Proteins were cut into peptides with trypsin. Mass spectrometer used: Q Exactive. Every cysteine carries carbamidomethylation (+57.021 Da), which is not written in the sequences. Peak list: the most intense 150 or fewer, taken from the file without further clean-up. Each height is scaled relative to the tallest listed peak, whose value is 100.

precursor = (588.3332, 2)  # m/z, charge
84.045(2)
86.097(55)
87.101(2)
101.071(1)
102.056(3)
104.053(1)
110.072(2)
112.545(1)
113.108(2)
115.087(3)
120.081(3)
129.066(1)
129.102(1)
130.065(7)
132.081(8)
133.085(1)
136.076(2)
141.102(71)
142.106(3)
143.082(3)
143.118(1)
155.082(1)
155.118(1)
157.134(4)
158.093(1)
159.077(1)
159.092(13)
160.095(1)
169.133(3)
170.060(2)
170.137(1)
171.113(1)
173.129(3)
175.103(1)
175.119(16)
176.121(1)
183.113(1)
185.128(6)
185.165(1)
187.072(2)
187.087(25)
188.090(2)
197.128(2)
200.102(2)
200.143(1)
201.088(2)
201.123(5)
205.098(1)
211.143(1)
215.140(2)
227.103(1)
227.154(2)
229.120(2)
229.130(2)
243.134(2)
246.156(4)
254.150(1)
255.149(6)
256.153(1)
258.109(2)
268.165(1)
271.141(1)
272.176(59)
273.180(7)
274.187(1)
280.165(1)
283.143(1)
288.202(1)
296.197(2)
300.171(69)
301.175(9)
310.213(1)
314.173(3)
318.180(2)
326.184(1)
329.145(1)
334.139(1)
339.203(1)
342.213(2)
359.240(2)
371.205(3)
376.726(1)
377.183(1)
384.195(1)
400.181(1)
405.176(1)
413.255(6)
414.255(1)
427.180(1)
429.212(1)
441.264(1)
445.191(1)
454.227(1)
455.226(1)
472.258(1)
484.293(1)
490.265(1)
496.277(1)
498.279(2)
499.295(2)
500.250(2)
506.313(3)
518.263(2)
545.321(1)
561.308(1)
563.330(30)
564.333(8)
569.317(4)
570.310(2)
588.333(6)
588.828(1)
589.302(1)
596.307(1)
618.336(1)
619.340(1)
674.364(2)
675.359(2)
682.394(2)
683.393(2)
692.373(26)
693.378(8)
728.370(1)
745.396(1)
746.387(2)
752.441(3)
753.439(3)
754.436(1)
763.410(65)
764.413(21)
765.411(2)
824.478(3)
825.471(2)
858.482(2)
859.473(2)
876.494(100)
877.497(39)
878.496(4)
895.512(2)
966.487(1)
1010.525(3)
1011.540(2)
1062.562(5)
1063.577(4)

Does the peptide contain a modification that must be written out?
Negative.

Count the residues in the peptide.
Peptide length = 10 residues.

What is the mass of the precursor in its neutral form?
Evaluating 2 × (m/z − 1.00728) gives 1174.652 Da.

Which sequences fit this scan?
LWLAEGFLAR
Match probability: 99%

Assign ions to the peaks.
immonium E-H2O 84.045, immonium L/I 86.097, immonium L/I 13C 87.101, immonium E 102.056, immonium F 120.081, int. LA-CO 157.134, y1-NH3 158.093, int. EG-CO 159.077, immonium W 159.092, immonium W 13C 160.095, y1 175.119, y1 13C 176.121, int. LA 185.128, int. EG 187.072, int. AE 201.088, int. GF 205.098, y2-NH3 229.130, y2 246.156, int. AEG 258.109, a2 272.176, a2 13C 273.180, b2 300.171, b2 13C 301.175, int. LAE 314.173, int. GFL 318.180, int. EGF 334.139, y3-NH3 342.213, y3 359.240, int. WLA 371.205, int. AEGF 405.176, b3 413.255, b3 13C 414.255, b4 484.293, int. WLAE 500.250, y4 506.313, y5 563.330, y5 13C 564.333, parent^2+ 588.333, y6-H2O 674.364, y6 692.373, y6 13C 693.378, y7-H2O 745.396, y7-NH3 746.387, y7 763.410, y7 13C 764.413, y7 13C2 765.411, y8-H2O 858.482, y8-NH3 859.473, y8 876.494, y8 13C 877.497, y8 13C2 878.496

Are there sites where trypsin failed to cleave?
Zero.

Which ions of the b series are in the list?
b2, b3 and b4.

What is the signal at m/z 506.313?
What appears at m/z 506.313 is y4, namely the last 4 residues (FLAR), charge 1+.